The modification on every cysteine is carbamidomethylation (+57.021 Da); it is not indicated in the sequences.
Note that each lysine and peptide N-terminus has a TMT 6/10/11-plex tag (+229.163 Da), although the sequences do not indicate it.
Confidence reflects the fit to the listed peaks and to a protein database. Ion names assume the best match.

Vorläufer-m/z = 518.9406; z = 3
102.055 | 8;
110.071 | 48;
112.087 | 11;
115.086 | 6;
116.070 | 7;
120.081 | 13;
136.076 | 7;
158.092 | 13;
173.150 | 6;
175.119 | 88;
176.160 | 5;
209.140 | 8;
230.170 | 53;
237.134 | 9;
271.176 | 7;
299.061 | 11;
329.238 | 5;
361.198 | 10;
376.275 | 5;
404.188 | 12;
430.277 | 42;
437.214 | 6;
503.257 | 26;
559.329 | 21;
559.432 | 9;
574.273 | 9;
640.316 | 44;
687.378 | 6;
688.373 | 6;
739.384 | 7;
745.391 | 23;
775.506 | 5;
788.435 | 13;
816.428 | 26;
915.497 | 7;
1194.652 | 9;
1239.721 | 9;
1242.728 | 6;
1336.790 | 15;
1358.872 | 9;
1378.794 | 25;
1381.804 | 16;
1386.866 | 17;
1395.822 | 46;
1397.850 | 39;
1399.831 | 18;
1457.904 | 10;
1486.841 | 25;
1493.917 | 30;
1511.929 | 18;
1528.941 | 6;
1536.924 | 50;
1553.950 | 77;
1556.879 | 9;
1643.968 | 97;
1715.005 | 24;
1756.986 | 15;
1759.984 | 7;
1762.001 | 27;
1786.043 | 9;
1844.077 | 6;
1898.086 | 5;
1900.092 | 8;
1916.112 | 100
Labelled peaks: 175.119 (y1) | 404.188 (y3) | 503.257 (y4) | 640.316 (y5) | 739.384 (y6) | 559.329 (b3) | 688.373 (b4) | 745.391 (b5) | 816.428 (b6) | 915.497 (b7) | 158.092 (y1-NH3) | 788.435 (a6) | 102.055 (immonium E) | 110.071 (immonium H) | 112.087 (immonium R-NH3) | 230.170 (cleaved tag)
Proposed peptide: LTDEGAVHVNDR
Confidence: very strong, 99%
Chemical formula: C62[13C]4H108N19[15N]O23 | Calculated mass: 1553.8001 Da | Backbone bonds with an ion: 8 of 11 | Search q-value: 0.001 | Precursor neutral mass: 1553.800 Da

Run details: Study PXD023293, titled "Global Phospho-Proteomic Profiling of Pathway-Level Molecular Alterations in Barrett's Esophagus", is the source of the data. Source organism: Homo sapiens. Recorded for this sample: material: esophageal biopsy; multiplexed: Barrett's esophagus, paired adjacent normal and non-Barrett's control biopsies. Cleaved with trypsin. Acquisition was done on Q Exactive HF-X. Processing: isotope clusters collapsed and converted to charge 1; other peaks left as measured.